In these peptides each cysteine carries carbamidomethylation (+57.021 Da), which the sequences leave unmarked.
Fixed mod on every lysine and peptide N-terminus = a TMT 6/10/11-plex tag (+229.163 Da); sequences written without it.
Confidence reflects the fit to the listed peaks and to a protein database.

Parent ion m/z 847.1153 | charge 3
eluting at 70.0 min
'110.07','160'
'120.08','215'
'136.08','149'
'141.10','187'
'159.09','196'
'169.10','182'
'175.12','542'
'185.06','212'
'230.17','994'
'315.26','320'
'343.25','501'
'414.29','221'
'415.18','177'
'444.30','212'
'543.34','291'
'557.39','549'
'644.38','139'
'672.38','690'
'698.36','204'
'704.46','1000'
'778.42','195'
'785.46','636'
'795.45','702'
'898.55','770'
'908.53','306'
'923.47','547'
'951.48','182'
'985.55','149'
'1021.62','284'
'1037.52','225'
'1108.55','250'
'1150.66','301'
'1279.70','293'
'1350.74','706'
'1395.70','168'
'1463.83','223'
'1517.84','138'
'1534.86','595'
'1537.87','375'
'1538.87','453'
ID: TLIFPTTDEAIANPQGSGPPQR [90%]
Formula: C109[13C]4H180N29[15N]O36 | Error: -1.6 ppm | Backbone bonds with an ion: 8 of 21 | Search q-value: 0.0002 | Taxon: Drosophila melanogaster | Observed mass: 2538.324 Da
Peak labels:
y1+	175.12
y7+	698.36
y9+	923.47
y10+	1037.52
y11+	1108.55
b2+	444.30
b3+	557.39
b4+	704.46
internal-PTTD	415.18
imm(F)	120.08
cleaved tag	230.17

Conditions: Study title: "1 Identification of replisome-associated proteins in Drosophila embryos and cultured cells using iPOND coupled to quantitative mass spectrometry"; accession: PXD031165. The sample originates from Drosophila melanogaster. Experimental condition: extract: iPOND streptavidin pull-down of EdU-labelled nascent chromatin; multiplexed conditions: EdU pulse and thymidine chase replicates. Proteolysis was carried out with trypsin. Tandem mass spectra were obtained by HCD.